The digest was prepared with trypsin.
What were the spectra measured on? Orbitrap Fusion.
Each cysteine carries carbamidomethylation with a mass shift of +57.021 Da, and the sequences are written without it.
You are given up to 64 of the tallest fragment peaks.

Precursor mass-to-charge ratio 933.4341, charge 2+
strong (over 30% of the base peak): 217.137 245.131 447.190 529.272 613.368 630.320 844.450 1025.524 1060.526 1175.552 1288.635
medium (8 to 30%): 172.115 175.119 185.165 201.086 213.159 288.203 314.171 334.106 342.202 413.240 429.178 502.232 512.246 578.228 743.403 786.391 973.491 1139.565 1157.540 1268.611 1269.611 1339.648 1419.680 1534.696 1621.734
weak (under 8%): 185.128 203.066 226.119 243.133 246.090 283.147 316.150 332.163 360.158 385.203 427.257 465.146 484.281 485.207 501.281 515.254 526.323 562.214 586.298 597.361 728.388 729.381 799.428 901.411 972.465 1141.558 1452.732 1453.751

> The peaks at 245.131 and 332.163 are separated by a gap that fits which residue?
The step is 87.032; serine (S) has residue mass 87.032 and matches it.

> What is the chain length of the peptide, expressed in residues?
The peptide has 16 residues.

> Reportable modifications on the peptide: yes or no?
No, there is none to report.

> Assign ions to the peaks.
y1 +R at 175.119, y4 +PQE at 529.272, y5 +T at 630.320, y6 +L at 743.403, y7 +T at 844.450, y8 +E at 973.491, y9 +S at 1060.526, y10 +D at 1175.552, y11 +L at 1288.635, y12 +M at 1419.680, y13 +D at 1534.696, y14 +S at 1621.734, b2 +MI at 245.131, b3 +S at 332.163, b4 +D at 447.190, b5 +M at 578.228, y4-NH3 at 512.246, y10-H2O at 1157.540, b4-H2O at 429.178, a2 at 217.137, SD internal at 203.066, PQ internal at 226.119, ISD internal at 316.150, SDM internal at 334.106, DML internal at 360.158

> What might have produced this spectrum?
MISDMLDSETLTPQER - confident
Looks chimeric with: VLEALAENPEADPVELR (2+), giving b2 at 213.159, y2 at 288.203, b3 at 342.202, b4 at 413.240, b5 at 526.323, b6 at 597.361, y5 at 613.368, y6 at 728.388, y7 at 799.428, y9 at 1025.524, y10 at 1139.565, y11 at 1268.611, y12 at 1339.648, y13 at 1452.732